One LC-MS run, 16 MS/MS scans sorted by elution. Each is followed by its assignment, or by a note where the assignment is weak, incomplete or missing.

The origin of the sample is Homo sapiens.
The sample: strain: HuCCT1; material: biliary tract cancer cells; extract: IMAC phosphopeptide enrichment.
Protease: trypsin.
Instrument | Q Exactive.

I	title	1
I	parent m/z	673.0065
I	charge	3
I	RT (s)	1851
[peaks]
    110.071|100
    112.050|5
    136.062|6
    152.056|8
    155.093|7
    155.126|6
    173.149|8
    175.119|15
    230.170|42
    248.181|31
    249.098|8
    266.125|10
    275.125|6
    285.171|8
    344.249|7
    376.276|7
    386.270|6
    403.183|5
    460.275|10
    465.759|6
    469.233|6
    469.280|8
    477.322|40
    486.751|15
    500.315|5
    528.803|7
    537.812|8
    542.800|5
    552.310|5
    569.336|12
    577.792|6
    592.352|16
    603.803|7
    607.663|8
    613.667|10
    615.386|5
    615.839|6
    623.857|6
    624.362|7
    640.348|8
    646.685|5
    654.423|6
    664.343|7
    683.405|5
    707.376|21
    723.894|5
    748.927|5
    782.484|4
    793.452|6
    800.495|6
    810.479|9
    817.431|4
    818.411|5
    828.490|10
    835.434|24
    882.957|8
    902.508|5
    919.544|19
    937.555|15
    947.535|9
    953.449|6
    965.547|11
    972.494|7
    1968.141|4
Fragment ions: imm H (110.07), intact tag (230.17), int. QH (266.13), int. HH (275.13), b3-H3PO4++ (285.17), y1 (376.28), b1 (386.27), int. QHH (403.18), y2 (477.32), y6++ (486.75), b2 (500.32), b7-H3PO4++ (542.80), b3-H3PO4 (569.34), y3 (592.35), precursor-H3PO4+++ (640.35), b9-H3PO4++ (664.34), y4 (707.38), b5-H3PO4 (810.48), y5-H2O (817.43), y5-NH3 (818.41), y5 (835.43), b6-H3PO4 (947.54), y6 (972.49)
Possible identities:
1. [+229.1629]-RNS[+79.9663]LQHHQDDTK[+229.1629]	99%
Monoisotopic mass: 2015.9944 Da
Backbone bonds with an ion: 8 of 11
Protein: Centrosomal protein of 128 kDa (CEP128, Q6ZU80)

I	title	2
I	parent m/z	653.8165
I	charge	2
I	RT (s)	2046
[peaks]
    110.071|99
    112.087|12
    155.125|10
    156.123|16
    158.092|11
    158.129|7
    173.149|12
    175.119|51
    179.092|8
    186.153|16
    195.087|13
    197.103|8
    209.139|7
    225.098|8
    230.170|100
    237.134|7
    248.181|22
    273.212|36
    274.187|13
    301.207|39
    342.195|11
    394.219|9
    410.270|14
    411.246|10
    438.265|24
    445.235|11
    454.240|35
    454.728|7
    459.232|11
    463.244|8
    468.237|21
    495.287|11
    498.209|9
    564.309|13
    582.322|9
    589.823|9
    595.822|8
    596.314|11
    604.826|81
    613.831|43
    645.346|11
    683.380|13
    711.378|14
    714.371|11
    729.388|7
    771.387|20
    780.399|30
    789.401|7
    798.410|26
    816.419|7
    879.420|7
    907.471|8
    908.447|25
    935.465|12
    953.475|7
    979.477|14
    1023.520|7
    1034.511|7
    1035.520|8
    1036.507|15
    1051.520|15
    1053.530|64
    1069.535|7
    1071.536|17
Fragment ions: imm H (110.07), imm R-NH3 (112.09), y1-NH3 (158.09), y1 (175.12), int. HG (195.09), int. HV-CO (209.14), intact tag (230.17), int. HV (237.13), a1 (273.21), y2 (274.19), b1 (301.21), y3-NH3 (394.22), a2 (410.27), y3 (411.25), b2 (438.27), y8-H3PO4++ (454.73), b7-H3PO4++ (468.24), b3 (495.29), b4-H2O (564.31), b4 (582.32), precursor-H3PO4++ (604.83), b5-H2O (711.38), y6-H3PO4 (714.37), b5 (729.39), y7-H3PO4 (771.39), b6-H3PO4 (798.41), y8-H3PO4 (908.45), b7-H3PO4 (935.47)
Possible identities:
1. [+229.1629]-AHGSFS[+79.9663]HVR	70%
2. [+229.1629]-AHGS[+79.9663]FSHVR	30%
Too few site-determining ions to place the modification firmly.
Protein: EH domain-binding protein 1-like protein 1 (EHBP1L1, Q8N3D4)

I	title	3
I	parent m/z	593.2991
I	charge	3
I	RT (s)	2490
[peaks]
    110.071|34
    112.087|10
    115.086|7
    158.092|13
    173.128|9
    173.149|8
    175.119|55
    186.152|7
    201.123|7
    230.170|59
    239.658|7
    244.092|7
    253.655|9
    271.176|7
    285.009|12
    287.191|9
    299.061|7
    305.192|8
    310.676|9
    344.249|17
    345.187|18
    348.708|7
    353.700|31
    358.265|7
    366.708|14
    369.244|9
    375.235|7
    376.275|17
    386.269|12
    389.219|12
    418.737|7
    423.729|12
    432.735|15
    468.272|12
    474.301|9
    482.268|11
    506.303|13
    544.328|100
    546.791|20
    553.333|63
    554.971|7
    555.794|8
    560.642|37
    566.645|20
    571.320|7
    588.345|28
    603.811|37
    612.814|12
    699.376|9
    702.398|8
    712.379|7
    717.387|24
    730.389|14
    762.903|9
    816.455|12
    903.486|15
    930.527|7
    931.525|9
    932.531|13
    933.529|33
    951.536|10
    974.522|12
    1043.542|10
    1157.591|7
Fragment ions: imm H (110.07), imm R-NH3 (112.09), y1-NH3 (158.09), int. SL-CO (173.13), y1 (175.12), int. SL (201.12), intact tag (230.17), int. EN (244.09), b2-NH3++ (253.66), y2-NH3 (271.18), b3-NH3++ (310.68), b4-H3PO4++ (353.70), y3 (375.24), b1 (386.27), b5-H3PO4++ (389.22), b6-H3PO4++ (432.74), y4 (474.30), b7-H3PO4++ (482.27), b2-NH3 (506.30), b8-H3PO4++ (546.79), precursor-H3PO4+++ (560.64), y5-NH3 (571.32), y5 (588.35), b9-H3PO4++ (603.81), y6-H2O (699.38), y6 (717.39), y7 (816.46), y8 (903.49), y9 (974.52), y10-H3PO4 (1043.54), y11-H3PO4 (1157.59)
Possible identities:
1. [+229.1629]-RHNS[+79.9663]ASVENVSLR	99%
Monoisotopic mass: 1776.8835 Da
Backbone bonds with an ion: 9 of 12
Protein: Insulin receptor substrate 2 (IRS2, Q9Y4H2)

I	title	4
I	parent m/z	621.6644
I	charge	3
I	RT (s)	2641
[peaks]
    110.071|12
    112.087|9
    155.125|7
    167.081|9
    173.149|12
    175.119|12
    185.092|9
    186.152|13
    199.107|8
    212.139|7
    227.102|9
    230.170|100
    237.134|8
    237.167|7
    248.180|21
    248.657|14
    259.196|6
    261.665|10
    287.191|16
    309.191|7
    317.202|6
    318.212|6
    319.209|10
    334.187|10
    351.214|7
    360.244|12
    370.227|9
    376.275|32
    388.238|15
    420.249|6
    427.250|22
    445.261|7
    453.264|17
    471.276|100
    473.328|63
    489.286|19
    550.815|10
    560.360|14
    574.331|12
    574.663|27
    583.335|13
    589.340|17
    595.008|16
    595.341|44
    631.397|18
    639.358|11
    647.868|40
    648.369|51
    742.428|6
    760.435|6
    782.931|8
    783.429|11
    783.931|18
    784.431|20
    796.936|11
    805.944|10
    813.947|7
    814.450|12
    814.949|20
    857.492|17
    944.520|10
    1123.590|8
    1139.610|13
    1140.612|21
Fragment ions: imm R-NH3 (112.09), intact tag (230.17), y2++ (237.17), a1 (259.20), b1 (287.19), int. PPR (351.21), a2 (360.24), b2-H2O (370.23), y1 (376.28), b2 (388.24), y6-H2O++ (420.25), b3-H3PO4 (471.28), y2 (473.33), y8++ (550.82), y3 (560.36), y4 (631.40), y10-NH3++ (639.36), y10++ (647.87), y10++ iso1 (648.37), y5-H2O (742.43), y5 (760.44), y6 (857.49), y7 (944.52)
Possible identities:
1. [+229.1629]-GTT[+79.9663]PPRSPEASPK[+229.1629]	70%
2. [+229.1629]-GTTPPRS[+79.9663]PEASPK[+229.1629]	30%
Too few site-determining ions to place the modification firmly.
Protein: Junctophilin-1 (JPH1, Q9HDC5)

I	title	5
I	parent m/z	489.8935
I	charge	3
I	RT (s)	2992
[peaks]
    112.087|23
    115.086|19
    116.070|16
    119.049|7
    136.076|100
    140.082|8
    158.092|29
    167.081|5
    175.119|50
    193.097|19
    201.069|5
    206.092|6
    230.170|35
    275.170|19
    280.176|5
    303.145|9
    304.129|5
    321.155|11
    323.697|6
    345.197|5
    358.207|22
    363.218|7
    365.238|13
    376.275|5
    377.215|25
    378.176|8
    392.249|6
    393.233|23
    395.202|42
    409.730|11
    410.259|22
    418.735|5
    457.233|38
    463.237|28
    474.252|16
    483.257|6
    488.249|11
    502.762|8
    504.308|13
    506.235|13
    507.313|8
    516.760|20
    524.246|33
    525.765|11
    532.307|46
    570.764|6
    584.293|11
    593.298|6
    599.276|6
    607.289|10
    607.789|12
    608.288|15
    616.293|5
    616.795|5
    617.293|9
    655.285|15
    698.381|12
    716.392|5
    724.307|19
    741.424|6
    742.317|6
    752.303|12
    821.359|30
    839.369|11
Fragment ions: imm R-NH3 (112.09), imm Y (136.08), y1-NH3 (158.09), y1 (175.12), intact tag (230.17), b2++ (275.17), y2-NH3 (321.16), b3++ (323.70), b4-H3PO4++ (358.21), a1 (365.24), y3-NH3 (378.18), b1 (393.23), y3 (395.20), precursor-H3PO4+++ (457.23), b6-H3PO4++ (488.25), y4-H2O (506.24), b7-H3PO4++ (516.76), y4 (524.25), b2-NH3 (532.31), y5 (655.29), y6-H3PO4 (724.31), y7-H3PO4 (821.36)
Possible identities:
1. [+229.1629]-YRPS[+79.9663]MEGYR	99%
Monoisotopic mass: 1466.6580 Da
Backbone bonds with an ion: 7 of 8
Protein: Catenin delta-1 (CTNND1, O60716)

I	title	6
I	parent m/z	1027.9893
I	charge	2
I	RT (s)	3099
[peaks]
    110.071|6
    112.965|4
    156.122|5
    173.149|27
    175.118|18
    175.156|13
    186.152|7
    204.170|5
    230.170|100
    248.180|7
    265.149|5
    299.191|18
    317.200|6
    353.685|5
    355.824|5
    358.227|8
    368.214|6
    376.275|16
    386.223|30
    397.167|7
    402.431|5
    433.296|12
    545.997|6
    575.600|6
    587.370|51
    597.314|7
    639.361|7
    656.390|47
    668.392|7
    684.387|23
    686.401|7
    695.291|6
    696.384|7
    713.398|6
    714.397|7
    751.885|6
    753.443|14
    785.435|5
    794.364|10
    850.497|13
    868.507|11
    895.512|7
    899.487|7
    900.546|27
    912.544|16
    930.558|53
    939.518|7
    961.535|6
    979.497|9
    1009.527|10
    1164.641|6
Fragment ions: intact tag (230.17), b1 (317.20), y1 (376.28), b2-H3PO4 (386.22), y2 (433.30), y4 (587.37), b4-H3PO4 (597.31), y5-H3PO4 (656.39), b4 (695.29), b5-H3PO4 (696.38), y6-H3PO4 (753.44), b5 (794.36), y7-H3PO4 (850.50), b8-H3PO4 (1009.53)
Possible identities:
1. [+229.1629]-SS[+79.9663]PNVANQPPS[+79.9663]PGGK[+229.1629]	60%
2. [+229.1629]-S[+79.9663]SPNVANQPPS[+79.9663]PGGK[+229.1629]	40%
Too few site-determining ions to place the modification firmly.
Protein: Afadin (AFDN, P55196)

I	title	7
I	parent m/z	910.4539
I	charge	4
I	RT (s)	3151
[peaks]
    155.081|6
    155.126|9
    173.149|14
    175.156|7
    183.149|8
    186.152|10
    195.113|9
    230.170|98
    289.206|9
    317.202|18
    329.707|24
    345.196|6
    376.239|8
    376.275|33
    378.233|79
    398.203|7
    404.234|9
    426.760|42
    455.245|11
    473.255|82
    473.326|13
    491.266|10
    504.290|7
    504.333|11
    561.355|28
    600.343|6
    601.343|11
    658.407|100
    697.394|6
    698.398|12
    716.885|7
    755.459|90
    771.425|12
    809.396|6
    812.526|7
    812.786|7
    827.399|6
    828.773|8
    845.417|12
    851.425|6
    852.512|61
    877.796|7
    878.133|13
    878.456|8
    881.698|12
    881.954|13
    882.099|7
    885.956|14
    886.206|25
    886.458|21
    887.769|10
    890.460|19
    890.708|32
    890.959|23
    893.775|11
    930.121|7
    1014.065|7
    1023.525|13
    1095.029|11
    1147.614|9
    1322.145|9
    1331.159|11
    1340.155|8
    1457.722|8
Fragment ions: int. PG (155.08), int. PP (195.11), intact tag (230.17), a1 (289.21), b1 (317.20), y4++ (329.71), a2 (376.24), y1 (376.28), y5++ (378.23), b2 (404.23), y6++ (426.76), b3-H2O (473.26), b3 (491.27), y2 (504.33), y3 (561.36), y16+++ (601.34), y4 (658.41), y5 (755.46), y20+++ (771.43), y22+++ (828.77), b7 (845.42), y6 (852.51), precursor-H3PO4++++ (885.96), precursor-H3PO4++++ iso1 (886.21), precursor-H3PO4++++ iso2 (886.46), y18++ (1014.07)
Possible identities:
1. [+229.1629]-SSSPAGET[+79.9663]EGDREPQARPGEGTAPLPPPGQK[+229.1629]	55%
2. [+229.1629]-SSS[+79.9663]PAGETEGDREPQARPGEGTAPLPPPGQK[+229.1629]	30%
3. [+229.1629]-SSSPAGETEGDREPQARPGEGT[+79.9663]APLPPPGQK[+229.1629]	5%
Too few site-determining ions to place the modification firmly.
Protein: Death-inducer obliterator 1 (DIDO1, Q9BTC0)

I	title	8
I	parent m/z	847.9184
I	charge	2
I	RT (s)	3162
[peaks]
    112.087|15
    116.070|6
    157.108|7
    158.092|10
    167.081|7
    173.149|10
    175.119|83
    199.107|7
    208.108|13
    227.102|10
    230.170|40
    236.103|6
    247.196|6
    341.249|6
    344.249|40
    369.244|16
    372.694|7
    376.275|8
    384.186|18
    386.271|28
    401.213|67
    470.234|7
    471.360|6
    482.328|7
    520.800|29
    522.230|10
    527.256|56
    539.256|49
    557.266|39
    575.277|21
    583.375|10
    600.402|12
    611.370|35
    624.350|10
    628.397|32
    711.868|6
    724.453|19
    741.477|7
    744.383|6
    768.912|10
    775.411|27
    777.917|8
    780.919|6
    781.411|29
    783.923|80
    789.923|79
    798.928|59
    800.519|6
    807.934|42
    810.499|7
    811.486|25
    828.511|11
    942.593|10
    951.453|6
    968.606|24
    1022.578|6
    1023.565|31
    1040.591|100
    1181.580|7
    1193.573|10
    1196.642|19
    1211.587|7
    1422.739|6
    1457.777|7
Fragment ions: imm R-NH3 (112.09), y1-H2O (157.11), y1-NH3 (158.09), y1 (175.12), int. PE-CO (199.11), int. PE (227.10), intact tag (230.17), y3-NH3 (384.19), b1 (386.27), y3 (401.21), y4-H3PO4 (470.23), a2 (471.36), b2-NH3 (482.33), b7++ (520.80), y5-H3PO4 (557.27), a3 (600.40), b3-NH3 (611.37), b3 (628.40), b11-H3PO4++ (711.87), b4-NH3 (724.45), b4 (741.48), precursor-H3PO4++ (798.93), a5 (800.52), b5-H2O (810.50), b5-NH3 (811.49), b5 (828.51), b7-H2O (1022.58), b7-NH3 (1023.57), b7 (1040.59), b9-H3PO4 (1196.64), y11-H3PO4 (1211.59), b11-H3PO4 (1422.74)
Possible identities:
1. [+229.1629]-RLEISPDSS[+79.9663]PER	98%
Monoisotopic mass: 1693.8239 Da
Backbone bonds with an ion: 7 of 11
Protein: Plakophilin-2 (PKP2, Q99959)

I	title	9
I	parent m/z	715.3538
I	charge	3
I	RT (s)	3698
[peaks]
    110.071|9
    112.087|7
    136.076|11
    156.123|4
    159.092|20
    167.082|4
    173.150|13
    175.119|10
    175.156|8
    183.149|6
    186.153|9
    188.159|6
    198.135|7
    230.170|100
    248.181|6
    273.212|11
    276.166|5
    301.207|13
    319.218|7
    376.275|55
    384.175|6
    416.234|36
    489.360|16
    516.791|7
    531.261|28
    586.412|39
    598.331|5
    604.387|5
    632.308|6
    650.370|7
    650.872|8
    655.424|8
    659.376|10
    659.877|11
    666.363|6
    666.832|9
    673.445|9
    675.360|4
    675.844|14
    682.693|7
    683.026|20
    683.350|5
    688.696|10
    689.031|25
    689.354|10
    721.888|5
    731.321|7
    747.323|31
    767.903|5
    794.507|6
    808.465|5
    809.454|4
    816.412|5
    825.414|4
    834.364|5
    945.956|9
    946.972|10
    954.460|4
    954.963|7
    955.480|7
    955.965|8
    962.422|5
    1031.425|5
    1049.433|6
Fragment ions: imm R-NH3 (112.09), imm W (159.09), intact tag (230.17), a1 (273.21), b1 (301.21), y1 (376.28), b2 (416.23), y2 (489.36), b3 (531.26), y3 (586.41), b4 (632.31), y9-H3PO4++ (650.37), y9-H3PO4++ iso1 (650.87), y4 (673.45), precursor-H3PO4+++ (682.69), b6 (834.36), b7 (962.42)
Possible identities:
1. [+229.1629]-ADDTDSQS[+79.9663]WRSPLK[+229.1629]	55%
2. [+229.1629]-ADDTDSQSWRS[+79.9663]PLK[+229.1629]	40%
Too few site-determining ions to place the modification firmly.
Protein: Isoform 8 of Filamin-B (FLNB, O75369-8)

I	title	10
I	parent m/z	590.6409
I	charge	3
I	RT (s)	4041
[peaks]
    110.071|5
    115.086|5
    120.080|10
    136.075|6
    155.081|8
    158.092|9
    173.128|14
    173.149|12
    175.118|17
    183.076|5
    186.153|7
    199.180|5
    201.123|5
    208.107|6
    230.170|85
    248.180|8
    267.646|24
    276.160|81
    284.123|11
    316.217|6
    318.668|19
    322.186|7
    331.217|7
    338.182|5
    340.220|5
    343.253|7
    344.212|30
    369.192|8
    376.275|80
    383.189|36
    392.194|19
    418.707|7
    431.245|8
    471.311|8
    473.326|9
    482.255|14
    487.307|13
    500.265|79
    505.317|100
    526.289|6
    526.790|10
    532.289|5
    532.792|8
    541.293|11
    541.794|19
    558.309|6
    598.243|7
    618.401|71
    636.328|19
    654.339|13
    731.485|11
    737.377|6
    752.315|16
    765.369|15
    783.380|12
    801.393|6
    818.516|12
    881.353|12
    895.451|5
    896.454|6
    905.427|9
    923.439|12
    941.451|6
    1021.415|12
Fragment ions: int. PG (155.08), int. SL-CO (173.13), int. SL (201.12), intact tag (230.17), int. PGE (284.12), a1 (316.22), b1 (344.21), y1 (376.28), b2 (431.25), y2-H2O (487.31), b3-H3PO4 (500.27), y2 (505.32), b3 (598.24), y3 (618.40), b5-H3PO4 (654.34), y4 (731.49), b5 (752.32), b6-H3PO4 (783.38), y5 (818.52), b6 (881.35), b8-H3PO4 (941.45), b8-H2O (1021.42)
Possible identities:
1. [+229.1629]-NSS[+79.9663]PGEASLLEK[+229.1629]	98%
Monoisotopic mass: 1768.9014 Da
Backbone bonds with an ion: 10 of 11
Protein: Nucleolar protein 8 (NOL8, Q76FK4)

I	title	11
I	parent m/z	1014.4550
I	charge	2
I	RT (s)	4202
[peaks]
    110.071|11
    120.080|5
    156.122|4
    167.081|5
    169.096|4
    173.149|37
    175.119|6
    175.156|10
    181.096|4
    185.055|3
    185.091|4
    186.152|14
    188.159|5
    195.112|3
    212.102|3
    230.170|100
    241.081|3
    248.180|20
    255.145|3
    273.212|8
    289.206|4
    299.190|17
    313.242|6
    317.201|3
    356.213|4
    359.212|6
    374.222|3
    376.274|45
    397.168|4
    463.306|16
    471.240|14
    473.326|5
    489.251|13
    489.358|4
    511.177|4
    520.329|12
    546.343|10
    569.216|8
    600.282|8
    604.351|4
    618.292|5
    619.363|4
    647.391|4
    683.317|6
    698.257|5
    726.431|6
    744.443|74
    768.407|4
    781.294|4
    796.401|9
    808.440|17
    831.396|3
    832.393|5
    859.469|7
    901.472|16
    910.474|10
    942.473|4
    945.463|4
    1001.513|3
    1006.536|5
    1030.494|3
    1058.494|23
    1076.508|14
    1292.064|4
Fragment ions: imm F (120.08), intact tag (230.17), b2-H3PO4 (356.21), y1 (376.27), b1 (397.17), y2 (463.31), b3-H3PO4 (471.24), y3-CH4SO (546.34), b3 (569.22), b4-H3PO4 (600.28), y4-CH4SO (647.39), b4 (698.26), y5-CH4SO (744.44), b5-CH4SO (781.29), y5 (808.44), y6-CH4SO (859.47), y7-CH4SO (1006.54)
Possible identities:
1. [+229.1629]-S[+79.9663]GDEM[+15.9949]IFDPTM[+15.9949]SK[+229.1629]	95%
Monoisotopic mass: 2026.9034 Da
Backbone bonds with an ion: 6 of 12
Protein: Eukaryotic translation initiation factor 2 subunit 2 (EIF2S2, P20042)

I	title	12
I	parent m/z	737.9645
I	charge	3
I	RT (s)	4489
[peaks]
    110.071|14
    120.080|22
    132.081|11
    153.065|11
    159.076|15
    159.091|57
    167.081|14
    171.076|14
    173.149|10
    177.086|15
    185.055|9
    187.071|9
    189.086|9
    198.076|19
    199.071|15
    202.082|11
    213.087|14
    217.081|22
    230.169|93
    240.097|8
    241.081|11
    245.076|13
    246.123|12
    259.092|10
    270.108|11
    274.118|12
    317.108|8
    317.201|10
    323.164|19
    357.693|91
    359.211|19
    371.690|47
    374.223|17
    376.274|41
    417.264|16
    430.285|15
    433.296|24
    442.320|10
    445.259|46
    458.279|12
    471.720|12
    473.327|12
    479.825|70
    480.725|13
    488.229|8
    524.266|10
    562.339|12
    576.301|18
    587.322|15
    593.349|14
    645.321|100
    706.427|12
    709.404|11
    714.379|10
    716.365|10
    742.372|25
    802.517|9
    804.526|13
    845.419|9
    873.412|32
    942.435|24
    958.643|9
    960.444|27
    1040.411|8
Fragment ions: y2-H2O (159.08), imm W (159.09), y2 (177.09), intact tag (230.17), int. NSD (317.11), b1 (317.20), b2 (374.22), a3 (417.26), b3 (445.26), b4 (576.30), b5-H3PO4 (645.32), b6-H3PO4 (742.37), b7-H3PO4 (873.41), b8-H3PO4 (960.44), b8-H2O (1040.41)
Possible identities:
1. [+229.1629]-SGAMS[+79.9663]PMSWNSDASTSEAS	99%
Monoisotopic mass: 2210.8700 Da
Backbone bonds with an ion: 5 of 18
Protein: FAS-associated death domain protein (FADD, Q13158)

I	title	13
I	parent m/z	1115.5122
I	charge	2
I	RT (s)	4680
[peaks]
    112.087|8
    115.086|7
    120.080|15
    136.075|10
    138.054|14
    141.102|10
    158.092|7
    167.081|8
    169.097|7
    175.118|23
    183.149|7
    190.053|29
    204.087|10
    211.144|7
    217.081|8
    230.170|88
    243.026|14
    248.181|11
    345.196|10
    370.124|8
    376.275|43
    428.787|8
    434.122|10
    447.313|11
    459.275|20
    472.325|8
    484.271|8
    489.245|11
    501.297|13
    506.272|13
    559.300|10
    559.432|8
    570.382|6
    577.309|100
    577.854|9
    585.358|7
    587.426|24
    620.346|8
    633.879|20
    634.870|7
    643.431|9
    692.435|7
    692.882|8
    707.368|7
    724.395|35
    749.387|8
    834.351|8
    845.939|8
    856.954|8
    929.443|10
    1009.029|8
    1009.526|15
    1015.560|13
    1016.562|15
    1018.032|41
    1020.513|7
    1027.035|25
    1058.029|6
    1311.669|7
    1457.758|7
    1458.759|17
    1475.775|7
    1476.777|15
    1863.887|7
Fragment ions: imm R-NH3 (112.09), imm F (120.08), y1-NH3 (158.09), y1 (175.12), intact tag (230.17), b1 (345.20), b2-NH3 (484.27), y4-NH3 (489.25), b2 (501.30), y4 (506.27), y5-H2O (559.30), y5 (577.31), b5-H3PO4 (724.40), y9 (1015.56), y9 iso1 (1016.56)
Possible identities:
1. [+229.1629]-DRPGS[+79.9663]PES[+79.9663]PLLDAPFSR	90%
Monoisotopic mass: 2229.0071 Da
Backbone bonds with an ion: 6 of 16
Protein: Protein Shroom3 (SHROOM3, Q8TF72)

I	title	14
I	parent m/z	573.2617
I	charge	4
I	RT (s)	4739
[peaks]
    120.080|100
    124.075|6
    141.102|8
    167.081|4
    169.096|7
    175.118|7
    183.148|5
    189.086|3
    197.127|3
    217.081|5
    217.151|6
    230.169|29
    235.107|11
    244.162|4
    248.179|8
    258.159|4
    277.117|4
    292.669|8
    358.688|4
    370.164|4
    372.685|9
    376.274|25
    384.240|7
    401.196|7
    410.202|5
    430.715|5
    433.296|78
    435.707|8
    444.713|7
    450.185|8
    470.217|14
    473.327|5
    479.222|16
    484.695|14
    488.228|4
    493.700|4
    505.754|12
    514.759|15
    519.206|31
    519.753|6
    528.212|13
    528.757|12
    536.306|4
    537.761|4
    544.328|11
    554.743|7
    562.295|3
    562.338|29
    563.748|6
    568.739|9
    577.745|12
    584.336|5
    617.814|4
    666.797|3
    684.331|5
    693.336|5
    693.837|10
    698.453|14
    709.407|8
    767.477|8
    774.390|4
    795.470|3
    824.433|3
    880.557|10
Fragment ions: imm F (120.08), int. TD-CO (189.09), int. TD (217.08), y2++ (217.15), intact tag (230.17), b2++ (258.16), int. FE (277.12), b3-H3PO4++ (292.67), b4-H3PO4++ (372.69), y1 (376.27), b5-H3PO4++ (401.20), y2 (433.30), b6-H3PO4++ (444.71), b5++ (450.19), b6-H2O++ (484.70), b6++ (493.70), b7-H3PO4++ (528.21), y3-H2O (544.33), y3 (562.34), b8-H3PO4++ (577.75), b3-H3PO4 (584.34), y4 (709.41), y5 (824.43)
Possible identities:
1. [+229.1629]-RES[+79.9663]C[+57.0215]GSS[+79.9663]VLTDFEGK[+229.1629]	65%
2. [+229.1629]-RES[+79.9663]C[+57.0215]GS[+79.9663]SVLTDFEGK[+229.1629]	25%
3. [+229.1629]-RES[+79.9663]C[+57.0215]GSSVLT[+79.9663]DFEGK[+229.1629]	10%
Too few site-determining ions to place the modification firmly.
Protein: Zinc finger protein 185 (ZNF185, O15231)

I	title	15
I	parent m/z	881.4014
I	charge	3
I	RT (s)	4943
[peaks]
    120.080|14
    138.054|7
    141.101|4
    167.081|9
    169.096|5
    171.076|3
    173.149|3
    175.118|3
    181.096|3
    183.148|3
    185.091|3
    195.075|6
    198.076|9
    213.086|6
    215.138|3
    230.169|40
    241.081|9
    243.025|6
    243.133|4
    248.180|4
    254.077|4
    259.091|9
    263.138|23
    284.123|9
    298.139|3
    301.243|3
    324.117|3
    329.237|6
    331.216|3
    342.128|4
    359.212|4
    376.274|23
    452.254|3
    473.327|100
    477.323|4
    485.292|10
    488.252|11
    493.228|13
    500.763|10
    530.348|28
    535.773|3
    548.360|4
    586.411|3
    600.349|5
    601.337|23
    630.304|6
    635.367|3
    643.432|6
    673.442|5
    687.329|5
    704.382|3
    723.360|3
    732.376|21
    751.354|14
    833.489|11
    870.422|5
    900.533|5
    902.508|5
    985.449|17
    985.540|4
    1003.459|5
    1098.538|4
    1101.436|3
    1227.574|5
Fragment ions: intact tag (230.17), a1 (331.22), b1 (359.21), y1 (376.27), y2 (473.33), b2 (488.25), y3 (586.41), b3 (601.34), y4 (673.44), a4 (704.38), b4 (732.38), y7-H3PO4 (900.53), b7-H3PO4 (1003.46), b7 (1101.44)
Possible identities:
1. [+229.1629]-EELMS[+79.9663]SDLEETAGS[+79.9663]TSIPK[+229.1629]	30%
2. [+229.1629]-EELMSS[+79.9663]DLEETAGS[+79.9663]TSIPK[+229.1629]	25%
3. [+229.1629]-EELMS[+79.9663]SDLEETAGST[+79.9663]SIPK[+229.1629]	15%
4. [+229.1629]-EELMSS[+79.9663]DLEETAGST[+79.9663]SIPK[+229.1629]	15%
Too few site-determining ions to place the modification firmly.
Protein: Nucleolar protein 56 (NOP56, O00567)

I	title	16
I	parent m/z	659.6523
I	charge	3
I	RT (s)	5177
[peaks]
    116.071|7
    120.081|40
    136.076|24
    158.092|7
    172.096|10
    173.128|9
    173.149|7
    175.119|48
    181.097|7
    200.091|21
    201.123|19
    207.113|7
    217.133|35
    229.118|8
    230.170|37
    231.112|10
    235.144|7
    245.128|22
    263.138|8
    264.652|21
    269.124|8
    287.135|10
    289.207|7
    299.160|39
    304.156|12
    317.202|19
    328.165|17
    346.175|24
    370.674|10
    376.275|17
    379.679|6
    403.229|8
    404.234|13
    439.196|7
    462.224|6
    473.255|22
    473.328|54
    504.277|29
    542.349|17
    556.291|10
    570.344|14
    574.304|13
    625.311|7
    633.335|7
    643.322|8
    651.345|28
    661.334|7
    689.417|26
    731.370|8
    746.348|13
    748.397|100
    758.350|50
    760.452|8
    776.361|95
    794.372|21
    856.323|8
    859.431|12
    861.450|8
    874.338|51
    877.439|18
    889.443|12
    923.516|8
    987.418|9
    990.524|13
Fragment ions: imm F (120.08), y1-NH3 (158.09), int. TV-CO (173.13), y1 (175.12), int. TV (201.12), int. PF-CO (217.13), int. DI (229.12), intact tag (230.17), int. PF (245.13), y2-NH3 (287.14), a1 (289.21), b1 (317.20), int. PFT-H2O (328.17), int. PFT (346.18), y3 (403.23), b2 (404.23), b3-H3PO4 (473.26), y4 (504.28), b4-H3PO4 (574.30), y5-H2O (633.34), y5 (651.35), b5-H3PO4 (661.33), y6-NH3 (731.37), y6 (748.40), b6-H3PO4 (776.36), b6-H2O (856.32), y7-H2O (859.43), b6 (874.34), y7 (877.44), b7-H3PO4 (889.44), b7 (987.42), y8 (990.52)
Possible identities:
1. [+229.1629]-SSS[+79.9663]TSDILEPFTVER	70%
2. [+229.1629]-SSST[+79.9663]SDILEPFTVER	15%
3. [+229.1629]-SSSTS[+79.9663]DILEPFTVER	5%
Too few site-determining ions to place the modification firmly.
Protein: Ral GTPase-activating protein subunit alpha-1 (RALGAPA1, Q6GYQ0)